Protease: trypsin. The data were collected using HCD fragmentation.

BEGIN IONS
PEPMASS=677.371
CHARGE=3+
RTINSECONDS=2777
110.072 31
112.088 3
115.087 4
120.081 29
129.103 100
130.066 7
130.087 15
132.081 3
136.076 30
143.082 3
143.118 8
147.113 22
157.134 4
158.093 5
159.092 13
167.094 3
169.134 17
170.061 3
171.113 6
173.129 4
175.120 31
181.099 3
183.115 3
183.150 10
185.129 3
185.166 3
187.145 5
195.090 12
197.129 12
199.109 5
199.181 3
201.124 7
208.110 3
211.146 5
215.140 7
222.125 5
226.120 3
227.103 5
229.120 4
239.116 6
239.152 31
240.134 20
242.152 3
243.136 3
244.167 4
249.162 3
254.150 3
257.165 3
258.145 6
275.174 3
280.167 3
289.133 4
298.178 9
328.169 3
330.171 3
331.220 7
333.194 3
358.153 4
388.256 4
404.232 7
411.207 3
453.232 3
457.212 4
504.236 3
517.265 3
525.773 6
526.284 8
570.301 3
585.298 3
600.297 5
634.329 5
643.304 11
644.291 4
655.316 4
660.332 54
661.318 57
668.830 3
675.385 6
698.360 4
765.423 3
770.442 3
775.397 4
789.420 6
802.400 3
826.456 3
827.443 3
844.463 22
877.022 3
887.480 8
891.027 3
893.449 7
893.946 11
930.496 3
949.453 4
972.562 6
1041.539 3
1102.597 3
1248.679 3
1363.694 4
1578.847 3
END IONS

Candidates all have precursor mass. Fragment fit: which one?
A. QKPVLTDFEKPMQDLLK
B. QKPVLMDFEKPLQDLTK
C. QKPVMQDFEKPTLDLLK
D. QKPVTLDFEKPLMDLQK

Final answer: D, QKPVTLDFEKPLMDLQK. The b and y ions that match come to 9 for A, 4 for B, 5 for C and 11 for D.

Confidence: 0.99
Fragment annotation:
120.081  imm. F
129.103  y1-H2O
130.087  y1-NH3
147.113  y1
239.152  b2-H2O
240.134  b2-NH3
243.136  y4-H2O²⁺
257.165  b2
258.145  y2-NH3
275.174  y2
280.167  int. PVT-H2O
298.178  int. PVT
388.256  y3
457.212  int. PLMD
570.301  int. PLMDL
634.329  y5
698.360  int. PLMDLQ
765.423  b7-NH3
789.420  y13²⁺
826.456  y7-H2O
827.443  y7-NH3
844.463  y7
887.480  y15²⁺
972.562  y8
1041.539  b9-NH3
1248.679  y10
1363.694  y11